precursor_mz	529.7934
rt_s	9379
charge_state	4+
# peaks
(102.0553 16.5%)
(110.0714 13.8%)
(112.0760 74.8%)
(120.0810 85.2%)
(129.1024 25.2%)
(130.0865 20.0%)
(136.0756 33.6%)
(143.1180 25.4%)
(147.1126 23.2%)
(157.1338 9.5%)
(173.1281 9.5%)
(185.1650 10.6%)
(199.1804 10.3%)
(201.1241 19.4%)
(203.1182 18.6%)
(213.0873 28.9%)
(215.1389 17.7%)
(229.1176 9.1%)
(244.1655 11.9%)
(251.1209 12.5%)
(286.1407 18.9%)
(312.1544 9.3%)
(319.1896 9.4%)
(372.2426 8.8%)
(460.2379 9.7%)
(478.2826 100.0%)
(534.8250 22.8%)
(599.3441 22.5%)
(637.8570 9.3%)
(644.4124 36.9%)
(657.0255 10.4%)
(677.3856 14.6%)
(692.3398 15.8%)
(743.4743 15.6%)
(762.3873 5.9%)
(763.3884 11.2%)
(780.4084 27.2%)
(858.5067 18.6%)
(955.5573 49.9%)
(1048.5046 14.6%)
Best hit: [+42.0106]-FMKVDGAKELPDVLERVK (0.90)
Calculated monoisotopic mass: 2115.1398 Da
Matched intensity: 57%
Protein: Prolyl endopeptidase (PREP, P48147)
Labelled peaks: [(147.1126, "y1"), (644.4124, "y5"), (743.4743, "y6"), (372.2426, "y6++"), (858.5067, "y7"), (955.5573, "y8"), (478.2826, "y8++"), (319.1896, "y8+++"), (534.8250, "y9++"), (599.3441, "y10++"), (460.2379, "b8++"), (1048.5046, "b9"), (129.1024, "y1-H2O"), (130.0865, "y1-NH3"), (213.0873, "internal PD"), (312.1544, "internal PDV"), (102.0553, "immonium E"), (120.0810, "immonium F")]

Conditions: The sample originates from Homo sapiens. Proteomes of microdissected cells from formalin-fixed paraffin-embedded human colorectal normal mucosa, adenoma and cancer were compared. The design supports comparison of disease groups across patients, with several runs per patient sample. The peptides come from proteins digested with trypsin. MS2 fragmentation method: HCD.